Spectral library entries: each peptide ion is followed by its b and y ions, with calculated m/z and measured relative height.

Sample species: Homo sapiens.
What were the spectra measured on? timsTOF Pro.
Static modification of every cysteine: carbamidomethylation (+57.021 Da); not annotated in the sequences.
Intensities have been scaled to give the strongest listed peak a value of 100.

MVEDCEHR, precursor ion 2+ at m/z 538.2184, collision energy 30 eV
441.22 <81%> (y3)
475.19 <77%> (b4)
601.25 <40%> (y4)
716.28 <67%> (y5)
845.32 <100%> (y6)
944.39 <76%> (y7)

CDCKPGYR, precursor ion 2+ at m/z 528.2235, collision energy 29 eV
276.06 <29%> (b2)
338.18 <26%> (y2)
395.20 <10%> (y3)
436.10 <16%> (b3)
492.26 <100%> (y4)
620.35 <30%> (y5)
780.38 <22%> (y6)
881.33 <23%> (b7)
895.41 <30%> (y7)

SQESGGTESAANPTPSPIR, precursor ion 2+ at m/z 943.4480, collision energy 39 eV
385.26 <36%> (y3)
472.29 <77%> (y4)
569.34 <93%> (y5)
670.39 <43%> (y6)
767.44 <37%> (y7)
776.31 <59%> (b8)
863.34 <40%> (b9)
881.48 <100%> (y8)
934.37 <55%> (b10)
952.52 <74%> (y9)
1023.56 <43%> (y10)
1110.59 <45%> (y11)
1119.45 <27%> (b12)
1239.63 <32%> (y12)
1317.56 <21%> (b14)

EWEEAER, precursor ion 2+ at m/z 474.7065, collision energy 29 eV
304.16 <86%> (y2)
375.20 <89%> (y3)
504.24 <100%> (y4)
633.28 <25%> (y5)
819.36 <50%> (y6)

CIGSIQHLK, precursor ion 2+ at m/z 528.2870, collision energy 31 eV
274.12 <38%> (b2)
331.14 <43%> (b3)
397.26 <100%> (y3)
525.31 <55%> (y4)
531.26 <34%> (b5)
725.43 <56%> (y6)
782.45 <37%> (y7)
895.54 <41%> (y8)

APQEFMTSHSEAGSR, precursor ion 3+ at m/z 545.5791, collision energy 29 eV
390.21 <74%> (y4)
466.22 <89%> (y9 2+)
519.25 <62%> (y5)
531.74 <100%> (y10 2+)
605.27 <42%> (y11 2+)
606.28 <38%> (y6)
658.78 <98%> (b12 2+)
669.79 <39%> (y12 2+)
704.31 <58%> (b6)
733.82 <67%> (y13 2+)
743.34 <33%> (y7)
782.35 <57%> (y14 2+)
805.35 <82%> (b7)
830.38 <17%> (y8)
892.39 <48%> (b8)
931.42 <65%> (y9)
1062.46 <81%> (y10)
1209.53 <29%> (y11)